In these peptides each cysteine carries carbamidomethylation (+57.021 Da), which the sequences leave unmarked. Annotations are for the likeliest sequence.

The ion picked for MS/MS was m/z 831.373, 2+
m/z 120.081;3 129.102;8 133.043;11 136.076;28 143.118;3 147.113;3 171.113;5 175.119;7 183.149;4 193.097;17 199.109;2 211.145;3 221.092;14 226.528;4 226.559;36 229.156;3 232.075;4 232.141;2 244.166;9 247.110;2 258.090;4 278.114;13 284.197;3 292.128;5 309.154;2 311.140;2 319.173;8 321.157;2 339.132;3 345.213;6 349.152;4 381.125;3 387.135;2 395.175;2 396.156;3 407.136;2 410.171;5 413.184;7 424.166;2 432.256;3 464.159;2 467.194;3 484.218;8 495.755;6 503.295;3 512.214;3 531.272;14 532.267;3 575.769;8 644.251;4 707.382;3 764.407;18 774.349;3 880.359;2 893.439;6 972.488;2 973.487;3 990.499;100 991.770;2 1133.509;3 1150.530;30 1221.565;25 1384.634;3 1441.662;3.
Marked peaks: 120.081 is immonium F, 133.043 is immonium C(cam), 136.076 is immonium Y, 175.119 is y1, 193.097 is a2, 221.092 is b2, 232.075 is AC internal, 232.141 is y2, 258.090 is CP internal, 278.114 is b3, 292.128 is GYA internal, 319.173 is y3, 387.135 is CPE internal, 432.256 is y4, 484.218 is a5, 495.755 is y10^2+, 503.295 is y5, 512.214 is b5, 575.769 is y11^2+, 707.382 is y7, 764.407 is y8, 893.439 is y9, 972.488 is y10-H2O, 990.499 is y10, 1133.509 is y11-NH3, 1150.530 is y11, 1221.565 is y12, 1384.634 is y13, 1441.662 is y14
Candidate sequences:
1) GYGYACPEGGFALSGR (confident)
PTMs: only the fixed ones
Formula: C73H104N20O23S
Calculated monoisotopic mass: 1660.7304 Da
Backbone bonds with an ion: 13 of 15
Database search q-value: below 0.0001
Source protein: Beta-glucosidase/6-phospho-beta-glucosidase/beta-galactosidase (Ferpe_1843, H9UEF1)
Location: 319-334
Organism: Fervidobacterium pennivorans
Measured neutral mass: 1660.731 Da
Order not fixed by the main ion series: G1-Y2, G10-F11

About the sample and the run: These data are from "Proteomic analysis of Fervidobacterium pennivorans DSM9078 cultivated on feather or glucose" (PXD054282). Sample source (organism): Fervidobacterium pennivorans DSM 9078. Digestion: trypsin. The measurements were made on Orbitrap Exploris 480.